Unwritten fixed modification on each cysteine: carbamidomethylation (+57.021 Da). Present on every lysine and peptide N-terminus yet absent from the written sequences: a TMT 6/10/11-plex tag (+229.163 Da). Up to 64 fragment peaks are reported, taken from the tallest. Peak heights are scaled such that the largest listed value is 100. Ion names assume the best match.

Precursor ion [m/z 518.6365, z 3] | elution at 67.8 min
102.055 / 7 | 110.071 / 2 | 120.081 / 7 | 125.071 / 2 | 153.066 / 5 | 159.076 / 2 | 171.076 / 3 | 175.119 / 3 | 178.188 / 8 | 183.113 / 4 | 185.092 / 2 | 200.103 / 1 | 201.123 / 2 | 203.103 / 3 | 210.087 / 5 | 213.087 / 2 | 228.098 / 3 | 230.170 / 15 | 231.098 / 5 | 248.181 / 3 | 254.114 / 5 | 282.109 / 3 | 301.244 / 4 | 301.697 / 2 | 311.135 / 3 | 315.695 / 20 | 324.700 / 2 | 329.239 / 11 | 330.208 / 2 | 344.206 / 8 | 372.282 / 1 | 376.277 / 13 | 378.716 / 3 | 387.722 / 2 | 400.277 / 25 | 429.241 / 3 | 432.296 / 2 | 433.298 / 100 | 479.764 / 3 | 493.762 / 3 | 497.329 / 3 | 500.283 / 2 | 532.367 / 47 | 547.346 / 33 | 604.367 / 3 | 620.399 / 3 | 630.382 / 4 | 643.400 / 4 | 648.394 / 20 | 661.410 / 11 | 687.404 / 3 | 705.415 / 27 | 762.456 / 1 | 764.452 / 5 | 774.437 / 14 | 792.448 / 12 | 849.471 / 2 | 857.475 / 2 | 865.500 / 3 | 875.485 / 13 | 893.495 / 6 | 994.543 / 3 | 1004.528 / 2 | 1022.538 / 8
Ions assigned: 102.055 is imm(E); 120.081 is imm(F); 159.076 is TG internal; 203.103 is TE-CO internal; 213.087 is TE-H2O internal; 230.170 is intact tag; 231.098 is TE internal; 301.244 is a1; 329.239 is b1; 372.282 is a2; 376.277 is y1; 400.277 is b2; 433.298 is y2; 532.367 is y3; 547.346 is b3; 620.399 is a4; 630.382 is b4-H2O; 643.400 is y4-H2O; 648.394 is b4; 661.410 is y4; 687.404 is b5-H2O; 705.415 is b5; 762.456 is y5; 764.452 is a6; 774.437 is b6-H2O; 792.448 is b6; 865.500 is a7; 875.485 is b7-H2O; 893.495 is b7; 994.543 is a8; 1004.528 is b8-H2O; 1022.538 is b8
Possible identities:
1) VAFTGSTEVGK	98%
Elemental formula: C64[13C]8H118N14[15N]2O21
Precursor mass error: +0.7 ppm
Cleavages seen: 10 of 10
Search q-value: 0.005
Source protein: Aldehyde dehydrogenase 1A1 (ALDH1A1, P00352)
Protein positions: 242-252
Observed mass: 1552.888 Da

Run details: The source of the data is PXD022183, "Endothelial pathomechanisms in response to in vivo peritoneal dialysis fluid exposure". The sample was taken from Homo sapiens. The study examines how exposure to conventional glucose-based peritoneal dialysis fluid changes the proteome of peritoneal vascular endothelium. Omental arterioles were micro-dissected from biopsies of children on peritoneal dialysis and of age-matched controls with normal renal function, then compared by TMT multiplexed proteomics; a parallel in vitro endothelial cell model tested dialysis fluid with and without alanyl-glutamine. enzyme=trypsin. MS instrument: Q Exactive | fragmentation: HCD.